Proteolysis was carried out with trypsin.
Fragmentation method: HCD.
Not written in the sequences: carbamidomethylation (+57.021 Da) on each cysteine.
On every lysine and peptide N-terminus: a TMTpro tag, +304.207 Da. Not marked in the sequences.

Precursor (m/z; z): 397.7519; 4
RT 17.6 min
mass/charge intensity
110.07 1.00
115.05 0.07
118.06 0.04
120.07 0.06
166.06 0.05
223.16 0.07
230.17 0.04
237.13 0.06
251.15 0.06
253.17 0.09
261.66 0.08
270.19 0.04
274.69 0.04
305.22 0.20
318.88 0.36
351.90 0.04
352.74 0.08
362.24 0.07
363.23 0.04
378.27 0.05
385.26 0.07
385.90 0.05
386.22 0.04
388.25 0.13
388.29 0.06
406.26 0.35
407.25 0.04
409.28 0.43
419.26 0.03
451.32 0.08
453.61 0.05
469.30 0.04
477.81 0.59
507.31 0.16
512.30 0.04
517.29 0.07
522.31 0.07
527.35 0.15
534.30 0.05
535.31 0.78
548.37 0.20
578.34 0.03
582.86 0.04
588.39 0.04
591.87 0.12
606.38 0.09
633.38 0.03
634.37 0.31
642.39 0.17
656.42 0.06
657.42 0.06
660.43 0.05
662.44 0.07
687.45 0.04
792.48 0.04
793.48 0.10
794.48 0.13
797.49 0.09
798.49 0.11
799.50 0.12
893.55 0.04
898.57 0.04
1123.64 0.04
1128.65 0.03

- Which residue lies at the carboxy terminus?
  K, that is, lysine.

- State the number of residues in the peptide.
  Peptide length = 8 residues.

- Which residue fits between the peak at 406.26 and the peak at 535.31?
  Taking the difference yields 129.05, in agreement with glutamate (E), residue mass 129.04.

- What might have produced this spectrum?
  TEVHIRPK
Confidence in the match: 0.99

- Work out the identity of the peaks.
  110.07: immonium H
223.16: int. HI-CO
237.13: int. VH
251.15: int. HI
270.19: int. IR
274.69: y_2²⁺
305.22: whole tag
318.88: y_5³⁺
351.90: y_6³⁺
352.74: y_3²⁺
378.27: a_1
386.22: b_4²⁺
406.26: b_1
407.25: int. HIR
409.28: y_4²⁺
451.32: y_1
469.30: y_5-NH3²⁺
477.81: y_5²⁺
507.31: a_2
512.30: b_6-NH3²⁺
517.29: b_2-H2O
527.35: y_6²⁺
535.31: b_2
548.37: y_2
582.86: y_7-H2O²⁺
591.87: y_7²⁺
606.38: a_3
634.37: b_3
687.45: y_3-NH3

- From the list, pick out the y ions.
  y1, y2, y3, y4, y5, y6 and y7.

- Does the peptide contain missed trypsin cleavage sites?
  Missed sites: 0.

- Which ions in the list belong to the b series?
  b1, b2, b3 and b4.